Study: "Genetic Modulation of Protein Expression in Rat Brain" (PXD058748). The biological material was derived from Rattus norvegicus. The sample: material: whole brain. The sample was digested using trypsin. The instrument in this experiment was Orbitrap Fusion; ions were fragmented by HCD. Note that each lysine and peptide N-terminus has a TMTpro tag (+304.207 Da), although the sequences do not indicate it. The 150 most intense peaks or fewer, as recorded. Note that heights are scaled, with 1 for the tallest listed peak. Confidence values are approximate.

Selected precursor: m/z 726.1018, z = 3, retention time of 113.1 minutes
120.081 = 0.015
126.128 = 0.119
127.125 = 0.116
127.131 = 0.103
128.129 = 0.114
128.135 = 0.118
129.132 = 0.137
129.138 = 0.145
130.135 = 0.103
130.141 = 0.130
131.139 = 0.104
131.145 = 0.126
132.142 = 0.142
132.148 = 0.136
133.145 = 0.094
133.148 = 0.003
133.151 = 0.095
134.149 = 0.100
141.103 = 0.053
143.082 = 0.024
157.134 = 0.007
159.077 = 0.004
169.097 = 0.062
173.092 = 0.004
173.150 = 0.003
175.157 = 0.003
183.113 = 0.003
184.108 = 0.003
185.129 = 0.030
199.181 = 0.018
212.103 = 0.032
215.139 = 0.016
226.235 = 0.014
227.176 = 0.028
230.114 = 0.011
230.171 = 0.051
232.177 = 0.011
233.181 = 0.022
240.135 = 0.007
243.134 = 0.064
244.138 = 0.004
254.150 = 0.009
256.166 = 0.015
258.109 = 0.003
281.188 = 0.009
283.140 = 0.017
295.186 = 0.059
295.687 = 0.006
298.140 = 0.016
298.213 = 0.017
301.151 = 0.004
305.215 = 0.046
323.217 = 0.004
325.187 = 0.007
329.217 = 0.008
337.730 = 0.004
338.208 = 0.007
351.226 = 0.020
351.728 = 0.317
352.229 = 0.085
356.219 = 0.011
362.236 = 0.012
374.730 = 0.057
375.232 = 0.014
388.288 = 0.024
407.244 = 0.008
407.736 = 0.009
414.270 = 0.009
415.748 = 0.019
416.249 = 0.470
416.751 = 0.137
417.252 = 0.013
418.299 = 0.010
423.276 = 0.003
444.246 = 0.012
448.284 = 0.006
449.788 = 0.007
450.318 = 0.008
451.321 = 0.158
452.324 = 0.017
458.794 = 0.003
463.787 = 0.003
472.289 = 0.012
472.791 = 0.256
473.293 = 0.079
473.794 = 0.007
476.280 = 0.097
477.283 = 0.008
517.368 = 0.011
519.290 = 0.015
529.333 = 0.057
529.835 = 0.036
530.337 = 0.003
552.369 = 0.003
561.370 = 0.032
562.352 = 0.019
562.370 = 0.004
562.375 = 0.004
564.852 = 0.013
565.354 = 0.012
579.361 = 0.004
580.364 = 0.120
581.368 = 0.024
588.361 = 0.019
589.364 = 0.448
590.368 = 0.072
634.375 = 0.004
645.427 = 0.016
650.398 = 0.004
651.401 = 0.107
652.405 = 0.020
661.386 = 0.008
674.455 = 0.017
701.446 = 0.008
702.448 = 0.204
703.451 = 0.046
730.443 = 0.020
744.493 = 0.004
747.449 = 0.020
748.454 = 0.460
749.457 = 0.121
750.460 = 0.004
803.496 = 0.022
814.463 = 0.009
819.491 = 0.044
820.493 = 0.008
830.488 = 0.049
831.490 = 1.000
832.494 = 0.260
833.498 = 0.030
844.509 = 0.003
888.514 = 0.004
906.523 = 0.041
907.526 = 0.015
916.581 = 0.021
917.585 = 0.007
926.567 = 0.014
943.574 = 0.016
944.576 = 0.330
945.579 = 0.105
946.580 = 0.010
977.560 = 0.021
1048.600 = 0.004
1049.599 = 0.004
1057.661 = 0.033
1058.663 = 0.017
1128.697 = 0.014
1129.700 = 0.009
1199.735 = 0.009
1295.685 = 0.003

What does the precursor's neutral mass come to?
2175.284 Da, the result of (m/z minus 1.00728) times 3.

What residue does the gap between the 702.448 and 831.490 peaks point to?
Taking the difference yields 129.042, in agreement with glutamate (E), residue mass 129.043.

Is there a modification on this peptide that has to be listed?
No reportable modification.

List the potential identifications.
1. GNLLELLAAASAPAEK - 99%

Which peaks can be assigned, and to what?
126.13 is reporter ion, 127.13 is reporter ion, 127.13 is reporter ion, 128.13 is reporter ion, 128.14 is reporter ion, 129.13 is reporter ion, 129.14 is reporter ion, 130.14 is reporter ion, 130.14 is reporter ion, 131.14 is reporter ion, 131.15 is reporter ion, 132.14 is reporter ion, 132.15 is reporter ion, 133.15 is reporter ion, 133.15 is reporter ion, 133.15 is reporter ion, 134.15 is reporter ion, 141.10 is int AP-CO, 143.08 is int AA, 157.13 is int LA-CO, 159.08 is int AS, 169.10 is int AP, 185.13 is int LA, 199.18 is int LL-CO, 212.10 is int AAS-H2O, 215.14 is int LE-CO, 227.18 is int LL, 230.11 is int AAS, 240.14 is int APA, 243.13 is int LE, 244.14 is int LE 13C, 256.17 is int LAA, 298.14 is int PAE, 298.21 is int LLA, 301.15 is int AAAS, 305.22 is cleaved tag, 338.21 is int LLE-H2O, 356.22 is int LLE, 362.24 is b1, 374.73 is y4++, 375.23 is y4++ 13C, 448.28 is a2, 451.32 is y1, 452.32 is y1 13C, 476.28 is b2, 477.28 is b2 13C, 561.37 is a3, 562.35 is y2-H2O, 562.37 is a3 13C, 562.38 is a3 13C, 580.36 is y2, 581.37 is y2 13C, 589.36 is b3, 590.37 is b3 13C, 634.38 is y3-NH3, 651.40 is y3, 652.41 is y3 13C, 674.46 is a4, 702.45 is b4, 703.45 is b4 13C, 730.44 is y4-H2O, 748.45 is y4, 749.46 is y4 13C, 750.46 is y4 13C2, 803.50 is a5, 814.46 is b5-NH3, 819.49 is y5, 820.49 is y5 13C, 831.49 is b5, 832.49 is b5 13C, 833.50 is b5 13C2, 888.51 is y6-H2O, 906.52 is y6, 907.53 is y6 13C, 916.58 is a6, 917.59 is a6 13C, 926.57 is b6-H2O, 944.58 is b6, 945.58 is b6 13C, 946.58 is b6 13C2, 977.56 is y7, 1048.60 is y8, 1049.60 is y8 13C, 1057.66 is b7, 1058.66 is b7 13C, 1128.70 is b8, 1129.70 is b8 13C, 1199.74 is b9